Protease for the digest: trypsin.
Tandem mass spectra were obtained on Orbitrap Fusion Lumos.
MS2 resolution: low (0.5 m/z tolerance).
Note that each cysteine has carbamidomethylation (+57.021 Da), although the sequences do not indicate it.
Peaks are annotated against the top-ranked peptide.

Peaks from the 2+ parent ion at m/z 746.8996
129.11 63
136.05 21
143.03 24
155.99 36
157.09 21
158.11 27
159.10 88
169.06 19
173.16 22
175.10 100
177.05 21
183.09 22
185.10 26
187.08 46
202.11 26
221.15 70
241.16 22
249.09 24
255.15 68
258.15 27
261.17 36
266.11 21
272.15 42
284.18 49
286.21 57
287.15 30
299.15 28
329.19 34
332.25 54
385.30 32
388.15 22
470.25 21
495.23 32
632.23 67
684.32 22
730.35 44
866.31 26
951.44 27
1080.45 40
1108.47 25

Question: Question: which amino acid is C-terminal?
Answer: It is arginine (R).

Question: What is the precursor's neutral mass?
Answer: In daltons, 1491.785, from (m/z − 1.00728) × 2.

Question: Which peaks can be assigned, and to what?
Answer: y1-NH3 = 158.11; y1 = 175.10; a2 = 221.15; b2 = 249.09; y2 = 272.15; y3 = 385.30; b3-NH3 = 388.15; y6 = 684.32; b7 = 866.31; a8 = 951.44; b9 = 1108.47

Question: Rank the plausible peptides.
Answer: TFREQFGLELPR - 0.99

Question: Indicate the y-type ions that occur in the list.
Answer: y1, y2, y3 and y6.

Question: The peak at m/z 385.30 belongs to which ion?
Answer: m/z 385.30 is y3: the last 3 residues (LPR), charge 1+.

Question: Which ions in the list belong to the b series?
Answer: b2, b7 and b9.

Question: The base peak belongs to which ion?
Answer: The identity of the m/z 175.10 peak is y1: the last residue (R), charge 1+.